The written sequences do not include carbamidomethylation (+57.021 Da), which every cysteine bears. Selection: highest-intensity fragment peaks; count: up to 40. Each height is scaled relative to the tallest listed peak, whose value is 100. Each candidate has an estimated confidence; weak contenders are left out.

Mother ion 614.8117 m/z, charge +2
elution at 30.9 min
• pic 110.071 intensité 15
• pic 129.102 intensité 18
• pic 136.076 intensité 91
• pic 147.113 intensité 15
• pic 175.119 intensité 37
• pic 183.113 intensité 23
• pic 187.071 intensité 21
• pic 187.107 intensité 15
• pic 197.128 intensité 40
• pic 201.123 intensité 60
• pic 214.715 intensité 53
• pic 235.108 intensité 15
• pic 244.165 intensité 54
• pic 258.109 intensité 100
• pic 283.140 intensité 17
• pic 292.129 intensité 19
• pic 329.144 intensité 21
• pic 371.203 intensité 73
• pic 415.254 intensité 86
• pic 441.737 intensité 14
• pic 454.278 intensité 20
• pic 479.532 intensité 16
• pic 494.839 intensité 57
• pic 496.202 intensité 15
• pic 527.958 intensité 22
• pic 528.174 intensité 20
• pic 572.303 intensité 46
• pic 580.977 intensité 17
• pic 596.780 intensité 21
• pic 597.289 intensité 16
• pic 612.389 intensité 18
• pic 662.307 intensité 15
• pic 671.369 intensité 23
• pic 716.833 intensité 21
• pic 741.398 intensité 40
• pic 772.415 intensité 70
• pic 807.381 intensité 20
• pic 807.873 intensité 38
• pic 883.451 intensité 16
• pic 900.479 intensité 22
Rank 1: ADAAQTVAEQPK
Match probability: 99%
Close rivals: none
Modified residues: none
Elemental formula: C51H85N15O20
Monoisotopic mass: 1227.6095 Da
Precursor error: -0.6 ppm
Matched intensity: 32%
Backbone bonds with an ion: 8 of 11
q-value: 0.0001
Measured neutral mass: 1227.609 Da
Residues whose order the peaks leave open: A1-D2, A8-Q10
Annotated peaks: 129.102 (y1-H2O), 147.113 (y1), 187.071 (b2), 244.165 (y2), 258.109 (b3), 329.144 (b4), 441.737 (y8-H2O++), 572.303 (y5), 671.369 (y6), 772.415 (y7), 883.451 (y8-NH3), 900.479 (y8)

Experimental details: The sample was obtained from Mus musculus. Sample conditions: strain: mHippoE-2; material: hippocampal cell line lysate; extract: RNA pulldown, streptavidin-agarose, biotin elution. Proteins were proteolysed with trypsin. MS used: Q Exactive HF.